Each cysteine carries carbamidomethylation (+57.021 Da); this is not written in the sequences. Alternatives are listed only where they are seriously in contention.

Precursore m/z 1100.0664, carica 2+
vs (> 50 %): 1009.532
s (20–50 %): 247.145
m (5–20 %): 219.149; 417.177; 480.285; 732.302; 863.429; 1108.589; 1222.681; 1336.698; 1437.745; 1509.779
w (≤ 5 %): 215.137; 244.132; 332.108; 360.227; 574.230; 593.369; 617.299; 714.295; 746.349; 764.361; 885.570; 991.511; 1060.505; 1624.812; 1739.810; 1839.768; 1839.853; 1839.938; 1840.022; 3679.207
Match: VFITDDATDLVPEW[Trp->Kynurenin]LSFVK - 40%
Observed mass: 2198.118 Da
Peak assignments: internal IT (215.137) | a2 (219.149) | b2 (247.145) | internal TDD (332.108) | b3 (360.227) | internal PEW[Trp->Kynurenin] (417.177) | y4 (480.285) | y5 (593.369) | internal PEW[Trp->Kynurenin]LSF (764.361) | b8 (863.429) | y8-H2O (991.511) | y8 (1009.532) | y9 (1108.589) | y11 (1336.698) | y12 (1437.745) | y16 (1839.938)

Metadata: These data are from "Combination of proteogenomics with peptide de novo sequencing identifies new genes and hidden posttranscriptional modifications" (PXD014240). The material is from Sordaria macrospora. Experimental condition: strain: R19027 (wild type); genotype: wild type; genome: PRJNA391581; material: mycelium; time: 7 days; medium: BMM liquid medium; method: trypsin digestion, pH 8. Enzymatic digestion was performed using trypsin.